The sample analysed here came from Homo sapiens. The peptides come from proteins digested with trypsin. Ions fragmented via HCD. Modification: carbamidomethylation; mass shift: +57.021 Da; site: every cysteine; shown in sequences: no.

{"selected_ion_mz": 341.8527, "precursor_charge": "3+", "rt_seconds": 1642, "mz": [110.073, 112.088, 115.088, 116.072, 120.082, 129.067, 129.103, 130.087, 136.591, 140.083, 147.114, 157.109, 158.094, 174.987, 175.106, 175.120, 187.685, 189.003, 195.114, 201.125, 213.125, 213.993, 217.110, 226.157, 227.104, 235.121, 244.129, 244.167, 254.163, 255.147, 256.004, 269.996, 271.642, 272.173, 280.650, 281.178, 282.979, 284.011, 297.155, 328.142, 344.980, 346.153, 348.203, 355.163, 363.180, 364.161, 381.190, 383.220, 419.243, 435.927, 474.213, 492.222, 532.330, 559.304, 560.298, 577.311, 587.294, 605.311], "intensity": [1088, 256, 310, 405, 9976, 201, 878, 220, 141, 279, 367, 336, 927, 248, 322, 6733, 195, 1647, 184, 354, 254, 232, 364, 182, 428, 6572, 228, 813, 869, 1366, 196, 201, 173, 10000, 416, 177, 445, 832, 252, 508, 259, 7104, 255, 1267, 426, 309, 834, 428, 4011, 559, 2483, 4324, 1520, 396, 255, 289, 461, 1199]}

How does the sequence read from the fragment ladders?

The precursor m/z of 341.8527 at charge 3+ translates to a neutral mass of 1022.536 Da.

y ladder as read from the C-terminus, with water plus a proton (19.018) as the base:
y1 175.120: +156.102 = R
y2 272.173: +97.053 = P
y3 419.243: +147.070 = F
y4 532.330: +113.087 = L/I
Going from the last y ion to the whole peptide (MH+): 491.21 = a stretch of undetermined residues

b series, N-terminal end first, starting from the mass of a proton (1.007):
b2 235.121: +234.114 = possibly A + Y, or F + S, or H + P
b3 364.161: +129.040 = E
b4 492.222: +128.061 = Q
b5 605.311: +113.089 = L/I
Remainder from the last b ion to MH+ minus water: 400.22 = a stretch of undetermined residues

Putting the steps together: [gap 234.114]EQLFPR. This is not a full sequence. L is written for L/I.

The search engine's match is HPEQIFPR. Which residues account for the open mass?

Gap 234.114 -> HP (234.112)
Whole peptide: calculated 1022.530 Da, measured 1022.536.

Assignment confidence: confident, 99%
Peak annotations:
ion	m/z
H immonium	110.073
R-NH3 immonium	112.088
F immonium	120.082
y2^2	136.591
y1-H2O	157.109
y1-NH3	158.094
y1	175.120
b2-H2O	217.110
int PE	227.104
b2	235.121
y2-H2O	254.163
y2-NH3	255.147
y2	272.173
b3-H2O	346.153
int PEQ	355.163
b3	364.161
y3	419.243
b4-H2O	474.213
b4	492.222
y4	532.330
a5	577.311
b5-H2O	587.294
b5	605.311